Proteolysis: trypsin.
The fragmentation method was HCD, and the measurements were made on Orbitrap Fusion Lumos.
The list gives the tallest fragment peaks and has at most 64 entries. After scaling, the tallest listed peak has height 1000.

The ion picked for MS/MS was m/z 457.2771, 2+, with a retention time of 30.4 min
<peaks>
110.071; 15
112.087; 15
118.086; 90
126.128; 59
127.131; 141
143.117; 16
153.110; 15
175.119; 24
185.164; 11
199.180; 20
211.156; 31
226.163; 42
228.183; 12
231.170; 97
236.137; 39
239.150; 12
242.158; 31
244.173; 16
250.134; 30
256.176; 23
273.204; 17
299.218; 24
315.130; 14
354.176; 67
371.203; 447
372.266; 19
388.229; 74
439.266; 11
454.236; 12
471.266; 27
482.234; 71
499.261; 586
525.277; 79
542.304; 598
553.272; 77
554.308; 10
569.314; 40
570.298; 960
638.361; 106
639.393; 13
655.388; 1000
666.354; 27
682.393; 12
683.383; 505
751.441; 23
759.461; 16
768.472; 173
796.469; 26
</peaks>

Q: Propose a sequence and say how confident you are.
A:
1. RVDQALIV - very strong

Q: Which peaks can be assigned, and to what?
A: a6 655.388, b5 570.298, a5 542.304, b4 499.261, b6 683.383, b3 371.203, a7 768.472, y2 231.170, y1 118.086, b5-NH3 553.272, b4-NH3 482.234, b3-NH3 354.176, b4++ 250.134, b6-NH3 666.354, a4 471.266, b7 796.469, b2 256.176, Imm-R-NH3 112.087, internal-DQA 315.130, a2 228.183, b2-NH3 239.150

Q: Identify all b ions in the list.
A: b2, b3, b4, b5, b6 and b7.